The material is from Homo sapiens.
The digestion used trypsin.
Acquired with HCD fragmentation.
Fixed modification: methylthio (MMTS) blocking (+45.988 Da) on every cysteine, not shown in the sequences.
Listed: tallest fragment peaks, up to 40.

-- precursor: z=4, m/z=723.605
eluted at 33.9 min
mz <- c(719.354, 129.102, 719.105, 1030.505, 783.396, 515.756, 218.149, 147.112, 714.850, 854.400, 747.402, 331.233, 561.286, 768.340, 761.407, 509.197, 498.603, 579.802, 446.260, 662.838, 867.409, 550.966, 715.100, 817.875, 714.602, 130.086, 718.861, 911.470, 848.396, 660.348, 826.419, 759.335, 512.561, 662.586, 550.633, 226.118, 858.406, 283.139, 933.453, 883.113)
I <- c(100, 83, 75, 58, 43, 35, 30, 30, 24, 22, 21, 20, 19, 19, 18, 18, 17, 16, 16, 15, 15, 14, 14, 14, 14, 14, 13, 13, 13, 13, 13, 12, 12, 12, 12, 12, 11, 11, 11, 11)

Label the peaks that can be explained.
y1 +K 147.112
y2 +A 218.149
y3 +I 331.233
y4 +D 446.260
y5 +N[Deamidated] 561.286
y6 +V 660.348
y7 +T 761.407
y9 +GD 933.453
y10 +P 1030.505
y10(2+) 515.756
y11(2+) +K 579.802
y14(2+) +HVV 747.402
y14(3+) 498.603
y16(3+) +GV 550.633
y18(2+) +GN[Deamidated] 911.470
y23(3+) 783.396
y26(3+) +GNK 883.113
y26(4+) 662.586
b15(2+) 768.340
b15(3+) 512.561
b16(2+) +V 817.875
b17(2+) +V 867.409
b25(3+) 854.400
y1-H2O 129.102
y1-NH3 130.086
b15-H2O(2+) 759.335
p-H2O(4+) 719.105
p-NH3(4+) 719.354
y16(3+) isotope 550.966
y26(4+) isotope 662.838

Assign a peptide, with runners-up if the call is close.
EDGNKPGKEDGN[Deamidated]GVHVVKPGDTVN[Deamidated]DIAK
Confidence: good, 90%